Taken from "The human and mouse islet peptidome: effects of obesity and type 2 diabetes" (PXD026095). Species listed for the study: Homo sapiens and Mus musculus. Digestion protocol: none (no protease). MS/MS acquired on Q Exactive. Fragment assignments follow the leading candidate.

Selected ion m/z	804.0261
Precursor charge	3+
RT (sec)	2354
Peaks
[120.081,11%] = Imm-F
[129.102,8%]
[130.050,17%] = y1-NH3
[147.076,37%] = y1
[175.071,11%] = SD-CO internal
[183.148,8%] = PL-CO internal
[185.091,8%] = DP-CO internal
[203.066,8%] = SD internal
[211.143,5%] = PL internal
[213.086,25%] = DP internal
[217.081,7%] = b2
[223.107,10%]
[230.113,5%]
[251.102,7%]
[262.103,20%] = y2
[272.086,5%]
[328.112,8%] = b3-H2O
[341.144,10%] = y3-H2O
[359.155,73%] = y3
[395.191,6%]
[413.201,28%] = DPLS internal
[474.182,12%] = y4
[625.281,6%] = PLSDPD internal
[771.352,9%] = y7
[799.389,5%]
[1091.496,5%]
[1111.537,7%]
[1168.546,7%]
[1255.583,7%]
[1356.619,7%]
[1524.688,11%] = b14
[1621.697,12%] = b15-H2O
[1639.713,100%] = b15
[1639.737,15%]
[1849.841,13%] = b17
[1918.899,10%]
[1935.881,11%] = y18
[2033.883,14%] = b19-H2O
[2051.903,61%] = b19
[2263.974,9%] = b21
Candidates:
1. DTEEKSRSFSASQADPLSDPDQ (good, 90%)
PTMs: none; Molecular formula: C98H152N28O43; Error: -0.1 ppm; From protein: Pro-glucagon (GCG, P01275); Protein positions: 25-46; Measured neutral mass: 2409.056 Da; Order not fixed by the main ion series: D1-T2, K5-A14, P16-L17